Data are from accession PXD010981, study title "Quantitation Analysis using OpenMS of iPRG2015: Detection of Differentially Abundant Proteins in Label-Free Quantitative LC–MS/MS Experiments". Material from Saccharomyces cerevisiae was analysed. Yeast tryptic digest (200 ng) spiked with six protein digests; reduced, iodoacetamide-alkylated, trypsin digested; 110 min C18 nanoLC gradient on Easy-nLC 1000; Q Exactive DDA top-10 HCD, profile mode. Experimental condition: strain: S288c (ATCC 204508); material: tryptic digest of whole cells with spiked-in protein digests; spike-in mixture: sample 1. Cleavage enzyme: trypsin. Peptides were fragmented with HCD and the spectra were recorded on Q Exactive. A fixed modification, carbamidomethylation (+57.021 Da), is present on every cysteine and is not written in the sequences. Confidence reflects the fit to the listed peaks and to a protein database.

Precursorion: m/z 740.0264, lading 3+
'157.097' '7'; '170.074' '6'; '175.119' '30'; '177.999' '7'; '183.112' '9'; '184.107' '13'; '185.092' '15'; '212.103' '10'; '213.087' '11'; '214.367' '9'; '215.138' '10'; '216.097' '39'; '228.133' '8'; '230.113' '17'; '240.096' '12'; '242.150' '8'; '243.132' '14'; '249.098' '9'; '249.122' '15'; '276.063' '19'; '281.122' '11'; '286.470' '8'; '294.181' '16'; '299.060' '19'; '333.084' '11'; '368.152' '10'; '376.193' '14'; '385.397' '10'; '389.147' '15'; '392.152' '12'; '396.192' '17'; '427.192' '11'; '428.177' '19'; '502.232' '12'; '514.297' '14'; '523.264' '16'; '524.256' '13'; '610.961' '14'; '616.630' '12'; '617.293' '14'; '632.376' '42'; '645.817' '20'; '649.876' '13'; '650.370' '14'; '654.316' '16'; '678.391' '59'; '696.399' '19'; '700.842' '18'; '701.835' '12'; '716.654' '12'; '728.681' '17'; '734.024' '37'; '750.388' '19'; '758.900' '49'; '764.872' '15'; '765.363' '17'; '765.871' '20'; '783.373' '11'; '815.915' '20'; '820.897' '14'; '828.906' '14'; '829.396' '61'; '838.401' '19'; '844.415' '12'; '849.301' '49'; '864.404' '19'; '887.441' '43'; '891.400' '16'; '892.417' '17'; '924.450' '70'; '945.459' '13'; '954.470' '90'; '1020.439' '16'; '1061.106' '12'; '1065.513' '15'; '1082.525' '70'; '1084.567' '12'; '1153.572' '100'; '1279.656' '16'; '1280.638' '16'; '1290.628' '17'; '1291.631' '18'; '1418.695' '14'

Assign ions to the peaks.
- 175.119: y1 +R
- 376.193: y3 +NS
- 523.264: y4 +F
- 750.388: y6 +NL
- 954.470: y8 +GF
- 1082.525: y9 +Q
- 1153.572: y10 +A
- 1290.628: y11 +H
- 645.817: y11^2+
- 1418.695: y12 +Q
- 887.441: y15^2+ +VQQ
- 230.113: b2 +QT
- 1065.513: b9
- 700.842: y12-H2O^2+
- 764.872: y13-H2O^2+
- 765.363: y13-NH3^2+
- 828.906: y14-H2O^2+
- 829.396: y14-NH3^2+
- 212.103: b2-H2O
- 213.087: b2-NH3
- 427.192: b4-H2O
- 428.177: b4-NH3
- 654.316: b6-H2O
- 783.373: b7-NH3
- 524.256: b9-H2O^2+
- 734.024: prec-H2O^3+
- 216.097: SQ internal
- 228.133: QV internal
- 765.871: y13-NH3^2+ M+1
- 1291.631: y11 M+1

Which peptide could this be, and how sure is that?
QTSQVQQQHAQGFNLFNSR
Confidence: near certain

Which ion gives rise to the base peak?
m/z 1153.572 corresponds to y10, i.e. the last 10 residues (AQGFNLFNSR), charge 1+.

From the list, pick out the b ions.
b2 and b9.

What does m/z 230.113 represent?
m/z 230.113, ion b2, the first 2 residues (QT), charge 1+.